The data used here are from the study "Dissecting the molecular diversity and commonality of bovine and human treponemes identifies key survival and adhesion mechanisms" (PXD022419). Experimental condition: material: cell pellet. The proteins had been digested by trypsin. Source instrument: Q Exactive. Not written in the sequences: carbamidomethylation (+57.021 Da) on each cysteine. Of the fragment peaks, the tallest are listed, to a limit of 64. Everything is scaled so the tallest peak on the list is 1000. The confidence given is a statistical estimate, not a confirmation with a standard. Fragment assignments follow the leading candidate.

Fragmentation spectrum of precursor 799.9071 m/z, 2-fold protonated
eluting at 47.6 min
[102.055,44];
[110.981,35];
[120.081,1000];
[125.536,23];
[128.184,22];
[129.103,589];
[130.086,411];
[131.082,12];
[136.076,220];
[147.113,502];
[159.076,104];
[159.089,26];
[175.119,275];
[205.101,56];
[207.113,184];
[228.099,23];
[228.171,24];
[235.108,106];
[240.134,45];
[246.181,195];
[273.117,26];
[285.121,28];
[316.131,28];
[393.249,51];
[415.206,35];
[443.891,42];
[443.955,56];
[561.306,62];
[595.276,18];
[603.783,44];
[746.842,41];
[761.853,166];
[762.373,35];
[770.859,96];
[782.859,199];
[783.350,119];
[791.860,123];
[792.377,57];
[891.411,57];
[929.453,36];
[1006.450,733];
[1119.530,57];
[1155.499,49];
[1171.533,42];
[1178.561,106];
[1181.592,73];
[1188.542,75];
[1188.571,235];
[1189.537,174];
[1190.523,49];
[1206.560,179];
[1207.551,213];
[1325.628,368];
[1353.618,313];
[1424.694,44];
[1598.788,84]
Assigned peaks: 147.113 [y1 +K] | 246.181 [y2 +V] | 393.249 [y3 +F] | 235.108 [b2 +AY] | 762.373 [b6] | 891.411 [b7 +E] | 1006.450 [b8 +D] | 1119.530 [b9 +L] | 1206.560 [b10 +S] | 603.783 [b10²⁺] | 1353.618 [b11 +F] | 129.103 [y1-H2O] | 130.086 [y1-NH3] | 228.171 [y2-H2O] | 1188.542 [b10-H2O] | 1189.537 [b10-NH3] | 595.276 [b10-NH3²⁺] | 207.113 [a2] | 1178.561 [a10] | 1325.628 [a11] | 102.055 [imm E] | 120.081 [imm F] | 136.076 [imm Y]
Match: AYLREEEDLSFVK (99%)
Chemical formula: C72H111N17O24; Precursor mass error: +0.5 ppm; Intensity explained: 68%; Bonds covered: 8 of 12; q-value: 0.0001; Residues whose order the peaks leave open: A1-Y2, L3-E6